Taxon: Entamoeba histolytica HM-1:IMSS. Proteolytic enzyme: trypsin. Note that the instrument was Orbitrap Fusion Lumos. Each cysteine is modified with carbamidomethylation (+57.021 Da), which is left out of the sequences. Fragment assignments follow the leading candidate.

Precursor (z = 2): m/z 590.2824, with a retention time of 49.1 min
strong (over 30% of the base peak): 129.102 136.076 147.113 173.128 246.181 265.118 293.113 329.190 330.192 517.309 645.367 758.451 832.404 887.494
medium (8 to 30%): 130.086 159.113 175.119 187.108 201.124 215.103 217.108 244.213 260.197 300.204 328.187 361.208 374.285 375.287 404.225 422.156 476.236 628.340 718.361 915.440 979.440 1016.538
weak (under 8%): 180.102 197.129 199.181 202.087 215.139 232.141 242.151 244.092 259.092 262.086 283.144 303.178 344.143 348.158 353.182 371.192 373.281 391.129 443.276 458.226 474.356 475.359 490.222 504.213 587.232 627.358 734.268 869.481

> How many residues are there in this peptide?
It has 10 residues.

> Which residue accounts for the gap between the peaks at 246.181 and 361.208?
Observed 115.027, residue mass 115.027, matched to aspartate (D).

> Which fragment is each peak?
129.102	y1-H2O+
130.086	y1-NH3+
147.113	y1+
173.128	a2+
201.124	b2+
246.181	y2+
344.143	int LDD
348.158	b3+
361.208	y3+
391.129	int M(ox)NE
458.226	y4-H2O+
476.236	y4+
490.222	y8++
504.213	int LM(ox)NE
718.361	y6+
832.404	y7+
915.440	y8-CH4SO+
979.440	y8+

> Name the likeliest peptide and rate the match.
SLM(ox)NELDDVK, 99%

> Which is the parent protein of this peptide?
Myosin heavy chain (EHI_110180, C4LU72), residues 1873 to 1882.